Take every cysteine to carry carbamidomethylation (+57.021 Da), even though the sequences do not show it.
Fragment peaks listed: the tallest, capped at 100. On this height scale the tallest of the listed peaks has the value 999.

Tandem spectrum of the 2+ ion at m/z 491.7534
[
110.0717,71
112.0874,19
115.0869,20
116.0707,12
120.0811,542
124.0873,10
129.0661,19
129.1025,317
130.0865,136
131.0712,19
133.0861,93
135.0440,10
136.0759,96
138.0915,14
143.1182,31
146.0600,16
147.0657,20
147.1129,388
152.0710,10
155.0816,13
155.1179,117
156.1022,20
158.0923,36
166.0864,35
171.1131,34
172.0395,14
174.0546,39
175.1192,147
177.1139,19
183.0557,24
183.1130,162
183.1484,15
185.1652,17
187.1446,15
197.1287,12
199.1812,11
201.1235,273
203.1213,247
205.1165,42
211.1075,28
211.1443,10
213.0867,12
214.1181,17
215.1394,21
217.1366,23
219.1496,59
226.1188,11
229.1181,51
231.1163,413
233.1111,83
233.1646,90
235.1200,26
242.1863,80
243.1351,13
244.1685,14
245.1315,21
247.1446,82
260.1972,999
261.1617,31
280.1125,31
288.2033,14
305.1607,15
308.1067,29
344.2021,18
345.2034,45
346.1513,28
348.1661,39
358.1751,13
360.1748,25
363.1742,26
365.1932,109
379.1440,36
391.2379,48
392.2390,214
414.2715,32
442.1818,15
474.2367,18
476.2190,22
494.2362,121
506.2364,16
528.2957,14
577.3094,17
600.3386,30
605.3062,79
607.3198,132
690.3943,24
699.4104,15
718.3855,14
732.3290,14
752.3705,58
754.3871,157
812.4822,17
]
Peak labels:
y1 +R: 175.1192
y2 +W[+3.9949]: 365.1932
y3 +E: 494.2362
y4 +L: 607.3198
y5 +F: 754.3871
b2 +EV: 229.1181
y1-NH3: 158.0923
y2-NH3: 348.1661
b2-H2O: 211.1075
b3-H2O: 358.1751
a2: 201.1235
R-NH3 immonium: 112.0874
F immonium: 120.0811
Plausible peptides: {"EVFLEW[+3.9949]R": "90%"}
PTMs: oxidation to kynurenine on W6
Intensity explained: 25%
Protein match: Large subunit GTPase 1 homolog (LOC118272615, A0A9R0EML1)

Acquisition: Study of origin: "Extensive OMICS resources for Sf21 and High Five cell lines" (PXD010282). Species listed for the study: Spodoptera frugiperda and Trichoplusia ni. Sample conditions: strain: Sf21; material: cells; extract: tryptic peptides, high pH reversed-phase prefractionated; method: MaxQuant Andromeda peak list, HCD FTMS. Proteins were cut into peptides with trypsin. The software merged each recognised isotope cluster into one peak at charge 1.